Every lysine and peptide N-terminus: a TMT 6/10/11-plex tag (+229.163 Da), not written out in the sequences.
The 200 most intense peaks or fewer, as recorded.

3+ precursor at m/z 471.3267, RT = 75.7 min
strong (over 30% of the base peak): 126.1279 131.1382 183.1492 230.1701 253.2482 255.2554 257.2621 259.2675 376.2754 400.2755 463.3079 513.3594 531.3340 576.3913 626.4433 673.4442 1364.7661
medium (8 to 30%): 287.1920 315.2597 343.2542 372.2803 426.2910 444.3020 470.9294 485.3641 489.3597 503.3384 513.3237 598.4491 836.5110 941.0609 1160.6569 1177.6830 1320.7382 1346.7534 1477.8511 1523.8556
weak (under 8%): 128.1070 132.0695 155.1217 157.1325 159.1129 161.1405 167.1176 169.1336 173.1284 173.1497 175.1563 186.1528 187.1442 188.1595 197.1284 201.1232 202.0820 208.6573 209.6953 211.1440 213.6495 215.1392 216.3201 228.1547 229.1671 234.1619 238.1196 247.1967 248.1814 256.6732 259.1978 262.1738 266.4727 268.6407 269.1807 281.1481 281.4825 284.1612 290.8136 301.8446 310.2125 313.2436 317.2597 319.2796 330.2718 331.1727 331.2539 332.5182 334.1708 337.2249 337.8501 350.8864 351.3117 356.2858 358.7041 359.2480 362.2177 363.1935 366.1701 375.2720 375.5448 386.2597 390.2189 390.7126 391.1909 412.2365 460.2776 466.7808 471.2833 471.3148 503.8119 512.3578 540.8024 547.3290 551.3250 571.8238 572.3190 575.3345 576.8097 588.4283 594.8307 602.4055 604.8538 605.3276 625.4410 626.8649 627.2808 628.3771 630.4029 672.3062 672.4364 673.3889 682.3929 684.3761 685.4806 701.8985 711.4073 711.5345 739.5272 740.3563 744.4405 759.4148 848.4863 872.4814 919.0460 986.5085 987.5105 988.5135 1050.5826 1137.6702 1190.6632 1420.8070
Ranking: {"GLLLIPISK": "99%"}
Modifications: only the fixed ones | Formula: C62[13C]8H124N12[15N]2O15 | Calculated mass: 1410.9580 Da | Error: +0.2 ppm | Bonds covered: 8 of 8 | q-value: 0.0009 | Neutral mass: 1410.958 Da
Peaks accounted for:
- 126.1279: reporter
- 131.1382: reporter
- 230.1701: cleaved tag
- 259.1978: a1
- 287.1920: b1
- 337.2249: y4^2
- 359.2480: y1-NH3
- 372.2803: a2
- 376.2754: y1
- 400.2755: b2
- 463.3079: y2
- 485.3641: a3
- 513.3594: b3
- 576.3913: y3
- 598.4491: a4
- 626.4433: b4
- 673.4442: y4
- 711.5345: a5
- 739.5272: b5

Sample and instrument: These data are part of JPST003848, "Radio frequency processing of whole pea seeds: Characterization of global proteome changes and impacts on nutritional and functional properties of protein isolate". The specimen is from Lathyrus oleraceus subsp. oleraceus. Conditions of this sample: material: seed protein isolate. Digestion: trypsin. Tandem mass spectra were obtained on Q Exactive.